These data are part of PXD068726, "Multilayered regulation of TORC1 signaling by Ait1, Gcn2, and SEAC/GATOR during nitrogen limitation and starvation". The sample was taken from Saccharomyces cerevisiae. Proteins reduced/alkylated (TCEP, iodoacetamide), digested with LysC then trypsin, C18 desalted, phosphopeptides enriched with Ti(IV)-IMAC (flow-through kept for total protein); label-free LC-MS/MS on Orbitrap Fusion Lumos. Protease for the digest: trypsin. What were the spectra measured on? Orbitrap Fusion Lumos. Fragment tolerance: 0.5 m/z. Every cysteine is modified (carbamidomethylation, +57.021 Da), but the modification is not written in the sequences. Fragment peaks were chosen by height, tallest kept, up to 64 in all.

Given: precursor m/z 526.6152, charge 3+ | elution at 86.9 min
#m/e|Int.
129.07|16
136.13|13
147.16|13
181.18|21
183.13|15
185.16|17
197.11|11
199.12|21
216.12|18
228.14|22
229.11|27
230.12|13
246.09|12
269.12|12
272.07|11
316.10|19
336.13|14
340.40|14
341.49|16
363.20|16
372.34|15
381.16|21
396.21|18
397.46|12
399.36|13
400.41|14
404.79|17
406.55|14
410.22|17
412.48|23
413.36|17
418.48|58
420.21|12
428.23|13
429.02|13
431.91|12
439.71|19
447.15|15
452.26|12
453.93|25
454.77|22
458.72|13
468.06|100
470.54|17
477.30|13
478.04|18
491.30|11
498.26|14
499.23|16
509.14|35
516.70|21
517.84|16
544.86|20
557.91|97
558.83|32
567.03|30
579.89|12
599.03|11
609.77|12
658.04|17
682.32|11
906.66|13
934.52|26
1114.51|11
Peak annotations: 246.09 = y(2) +QV, 340.40 = b(5)(2+), 418.48 = b(7)(2+) +VG, 934.52 = b(8) +V, 468.06 = b(8)(2+), 567.03 = b(10)(2+) +PT, 228.14 = y(2)-18, 229.11 = y(2)-17, 428.23 = y(4)-18, 396.21 = b(3)-98, 557.91 = b(10)-18(2+), 658.04 = b(12)-18(2+), 129.07 = a(1)
Candidate sequences: {"RRT(ph)GQVGVPTISQV": "95%", "RRTGQVGVPT(ph)ISQV": "5%"}
The doubt is over which residue is modified.
Modifications: phosphorylation on T3 | Elemental formula: C63H113N22O23P | Bonds covered: 5 of 13 | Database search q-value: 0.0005 | Protein: Non-classical export protein 2 (NCE102, Q12207) | Location: 160-173 | Precursor neutral mass: 1576.824 Da